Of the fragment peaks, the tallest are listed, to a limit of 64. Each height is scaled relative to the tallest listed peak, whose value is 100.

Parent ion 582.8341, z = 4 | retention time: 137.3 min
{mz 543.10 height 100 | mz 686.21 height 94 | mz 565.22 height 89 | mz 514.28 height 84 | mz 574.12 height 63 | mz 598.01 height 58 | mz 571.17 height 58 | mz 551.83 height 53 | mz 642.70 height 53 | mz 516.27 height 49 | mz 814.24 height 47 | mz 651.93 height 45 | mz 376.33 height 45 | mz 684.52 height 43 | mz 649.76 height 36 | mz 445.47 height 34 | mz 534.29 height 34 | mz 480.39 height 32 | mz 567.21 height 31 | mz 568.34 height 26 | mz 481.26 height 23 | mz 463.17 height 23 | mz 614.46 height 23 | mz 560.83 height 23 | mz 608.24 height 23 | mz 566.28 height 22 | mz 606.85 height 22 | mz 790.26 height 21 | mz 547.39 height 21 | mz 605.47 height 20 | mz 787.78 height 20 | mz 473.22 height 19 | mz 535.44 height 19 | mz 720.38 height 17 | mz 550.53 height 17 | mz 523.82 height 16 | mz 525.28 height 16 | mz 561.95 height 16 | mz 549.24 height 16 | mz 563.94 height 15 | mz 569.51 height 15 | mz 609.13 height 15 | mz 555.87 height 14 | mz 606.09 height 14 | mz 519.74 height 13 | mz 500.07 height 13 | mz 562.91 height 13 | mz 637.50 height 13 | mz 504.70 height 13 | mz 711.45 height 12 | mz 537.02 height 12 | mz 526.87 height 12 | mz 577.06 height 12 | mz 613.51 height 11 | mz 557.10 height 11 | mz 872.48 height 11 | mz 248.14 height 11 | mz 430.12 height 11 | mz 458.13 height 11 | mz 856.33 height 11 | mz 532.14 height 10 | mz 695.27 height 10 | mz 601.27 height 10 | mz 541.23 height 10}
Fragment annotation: 514.28 y4; 551.83 b10++ or y17+++; 649.76 y12++; 651.93 b12++; 684.52 y6; 720.38 y14++; 787.78 b14++; 856.33 y8; 872.48 b16++
Peptide call: [TMT6plex]-DFLAGGVAAAISK[Acetyl]TAVAPIER
Confidence in the match: almost certain
Chemical formula: C102[13C]4H175N26[15N]O31
Share of listed intensity explained: 18%
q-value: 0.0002
Taxon: Homo sapiens
Neutral mass: 2327.307 Da

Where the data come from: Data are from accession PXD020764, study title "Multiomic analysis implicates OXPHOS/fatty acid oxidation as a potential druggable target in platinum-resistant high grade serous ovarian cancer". The sample was prepared from Homo sapiens. Sample conditions: material: cells; health: high grade serous ovarian cancer; extract: acetyl-lysine peptide enrichment (acetylome); multiplexed conditions: cell line pairs (platinum-sensitive and resistant), carboplatin 8 h, 24 h or vehicle, plus bridge channel. The sample was digested using trypsin. MS2 spectra: CID, acquired on Orbitrap Fusion. Fragment tolerance: 0.5 m/z.